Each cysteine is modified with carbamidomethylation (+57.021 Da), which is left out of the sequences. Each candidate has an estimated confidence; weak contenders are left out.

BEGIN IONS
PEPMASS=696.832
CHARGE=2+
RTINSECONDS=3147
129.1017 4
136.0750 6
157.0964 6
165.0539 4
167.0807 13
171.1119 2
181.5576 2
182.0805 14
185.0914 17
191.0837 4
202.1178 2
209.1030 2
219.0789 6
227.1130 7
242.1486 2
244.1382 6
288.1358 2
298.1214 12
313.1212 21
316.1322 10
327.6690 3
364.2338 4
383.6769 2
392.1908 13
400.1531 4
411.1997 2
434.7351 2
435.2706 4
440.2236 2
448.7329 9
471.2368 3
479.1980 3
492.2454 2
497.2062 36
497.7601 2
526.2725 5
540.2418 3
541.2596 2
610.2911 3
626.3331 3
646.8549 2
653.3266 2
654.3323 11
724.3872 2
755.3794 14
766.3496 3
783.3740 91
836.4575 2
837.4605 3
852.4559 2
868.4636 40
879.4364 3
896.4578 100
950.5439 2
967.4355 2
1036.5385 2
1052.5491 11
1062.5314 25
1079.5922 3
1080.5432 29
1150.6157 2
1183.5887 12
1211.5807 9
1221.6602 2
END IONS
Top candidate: SRPNAQELPSMY
Estimated probability: 99%
Next best: none in contention
Molecular formula: C59H93N17O20S
Explained intensity: 90%
From protein: Prohibitin-2 (PHB2, Q99623)
Neutral mass: 1391.649 Da
Fragment assignments:
y1	182.0805
y2	313.1212
y3	400.1531
y4	497.2062
y5	610.2911
b2	244.1382
b5	526.2725
b6	654.3323
b6^2	327.6690
b7	783.3740
b7^2	392.1908
b8	896.4578
b8^2	448.7329
b10	1080.5432
b11	1211.5807
y4-H2O	479.1980
b2-NH3	227.1130
b7-NH3	766.3496
b7-NH3^2	383.6769
b8-NH3	879.4364
b8-NH3^2	440.2236
b10-H2O	1062.5314
a6	626.3331
a7	755.3794
a8	868.4636
a10	1052.5491
a11	1183.5887
internal PS-CO	157.0964
internal PS-H2O	167.0807
internal PS	185.0914
internal SM-CO	191.0837
internal SM	219.0789
internal PSM-H2O	298.1214
internal PSM	316.1322
internal PNAQ	411.1997
internal PNAQE	540.2418
internal PNAQEL	653.3266
immonium Y	136.0750

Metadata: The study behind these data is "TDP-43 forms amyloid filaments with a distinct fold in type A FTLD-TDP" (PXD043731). organism=Homo sapiens. Protease for the digest: chymotrypsin. Note that the data were acquired on Orbitrap Eclipse with HCD fragmentation.